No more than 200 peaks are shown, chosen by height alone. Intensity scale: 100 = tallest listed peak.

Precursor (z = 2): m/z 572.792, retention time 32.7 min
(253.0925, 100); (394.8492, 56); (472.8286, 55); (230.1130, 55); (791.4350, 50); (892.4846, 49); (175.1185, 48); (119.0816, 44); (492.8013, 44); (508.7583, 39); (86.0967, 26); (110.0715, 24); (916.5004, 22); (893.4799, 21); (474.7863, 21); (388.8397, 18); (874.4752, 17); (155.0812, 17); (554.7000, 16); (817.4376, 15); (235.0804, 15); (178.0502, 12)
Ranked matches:
1) DHTGAFLIDR 90%
Mods: none
Measured neutral mass: 1143.569 Da
Residues the ladder does not order: D1-H2, G4-D9
Peak annotations:
175.12,y1
791.44,y7
892.48,y8
253.09,b2
874.48,y8-18
235.08,b2-18
230.11,internal TGA
86.10,immonium L/I
110.07,immonium H
893.48,y8 isotope

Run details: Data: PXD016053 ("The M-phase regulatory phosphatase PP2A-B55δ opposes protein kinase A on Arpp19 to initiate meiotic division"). The sample under study is from Xenopus laevis. Proteolysis was carried out with trypsin. Data acquired on Q Exactive Plus.